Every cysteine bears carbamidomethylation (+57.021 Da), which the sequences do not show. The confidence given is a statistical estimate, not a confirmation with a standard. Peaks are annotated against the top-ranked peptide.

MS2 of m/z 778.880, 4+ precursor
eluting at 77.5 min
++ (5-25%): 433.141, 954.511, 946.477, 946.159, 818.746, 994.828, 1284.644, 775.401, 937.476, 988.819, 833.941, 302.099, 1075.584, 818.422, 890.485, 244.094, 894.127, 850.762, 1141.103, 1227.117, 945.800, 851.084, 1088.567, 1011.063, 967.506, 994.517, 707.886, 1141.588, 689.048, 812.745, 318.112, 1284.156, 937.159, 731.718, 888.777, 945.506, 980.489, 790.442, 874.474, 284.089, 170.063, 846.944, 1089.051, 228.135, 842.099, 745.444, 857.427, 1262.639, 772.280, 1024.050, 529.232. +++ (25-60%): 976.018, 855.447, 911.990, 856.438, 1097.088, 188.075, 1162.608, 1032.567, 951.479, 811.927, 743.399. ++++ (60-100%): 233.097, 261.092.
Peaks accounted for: a2 at 233.097 | b2 at 261.092 | y17++ at 976.018 | y15++ at 855.447 | y16++ at 911.990 | y22+++ at 856.438 | y19++ at 1097.088 | y20++ at 1162.608 | y18++ at 1032.567 | y25+++ at 951.479 | y14++ at 811.927 | y13++ at 743.399 | b4 at 433.141 | y20+++ at 775.401 | int EGD at 302.099 | y21+++ at 818.422 | int NE at 244.094 | y23+++ at 894.127 | y21++ at 1227.117 | y19-NH3++ at 1088.567 | y17-NH3++ at 967.506 | y12++ at 707.886 | b3 at 318.112 | y22++ at 1284.156 | y19+++ at 731.718 | y8 at 945.506 | y7 at 874.474 | int EGD-H2O at 284.089 | y15-NH3++ at 846.944 | int LN at 228.135 | y6 at 745.444 | b7-NH3 at 772.280 | y18-NH3++ at 1024.050
Leading candidate: MEGDLNEMEIQLSHANRQAAEATK[Carbamyl]NLR (high)
PTMs: carbamylation on K24
Backbone bonds with an ion: 17 of 26
Species: Pogona vitticeps
Order not fixed by the main ion series: M1-E2, N16-A19, A22-R27

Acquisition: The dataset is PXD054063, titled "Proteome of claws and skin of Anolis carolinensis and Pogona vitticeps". The study's record names Anolis carolinensis and Pogona vitticeps. Conditions of this sample: material: back skin. The digest was prepared with trypsin. Tandem mass spectra were obtained on Orbitrap Exploris 480 by means of HCD fragmentation.